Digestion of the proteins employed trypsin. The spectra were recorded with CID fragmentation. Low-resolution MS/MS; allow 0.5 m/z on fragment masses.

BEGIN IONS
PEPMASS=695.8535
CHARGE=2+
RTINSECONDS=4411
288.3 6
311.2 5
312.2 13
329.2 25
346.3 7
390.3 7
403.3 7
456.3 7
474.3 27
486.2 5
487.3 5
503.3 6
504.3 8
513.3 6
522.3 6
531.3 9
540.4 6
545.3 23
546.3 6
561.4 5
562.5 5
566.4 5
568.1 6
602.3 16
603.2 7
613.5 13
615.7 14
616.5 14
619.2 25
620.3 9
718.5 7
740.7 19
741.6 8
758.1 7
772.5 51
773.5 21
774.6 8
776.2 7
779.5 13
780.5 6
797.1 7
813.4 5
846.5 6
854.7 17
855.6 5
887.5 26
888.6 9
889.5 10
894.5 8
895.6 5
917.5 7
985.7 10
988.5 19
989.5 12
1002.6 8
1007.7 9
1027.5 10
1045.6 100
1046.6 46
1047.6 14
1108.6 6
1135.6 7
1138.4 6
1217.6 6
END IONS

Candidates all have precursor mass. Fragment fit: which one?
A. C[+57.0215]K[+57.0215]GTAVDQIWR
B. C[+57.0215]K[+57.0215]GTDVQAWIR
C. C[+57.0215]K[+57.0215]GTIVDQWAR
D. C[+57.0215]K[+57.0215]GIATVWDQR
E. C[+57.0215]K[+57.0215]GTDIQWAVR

B fits best. Matched b and y ions: 11 for A, 15 for B, 8 for C, 6 for D and 11 for E.

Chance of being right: 0.90
Peak annotations: {"y2": 288.3, "b2-17": 329.2, "b2": 346.3, "b3": 403.3, "y3-18": 456.3, "y3": 474.3, "b4-18": 486.2, "b4": 504.3, "y4": 545.3, "y4 M+1": 546.3, "b5-17": 602.3, "b5-17 M+1": 603.2, "b5": 619.2, "b5 M+1": 620.3, "b6": 718.5, "y6": 772.5, "y6 M+1": 773.5, "b7": 846.5, "y7": 887.5, "y7 M+1": 888.6, "b8": 917.5, "y8": 988.5, "y8 M+1": 989.5, "y9-18": 1027.5, "y9": 1045.6, "y9 M+1": 1046.6}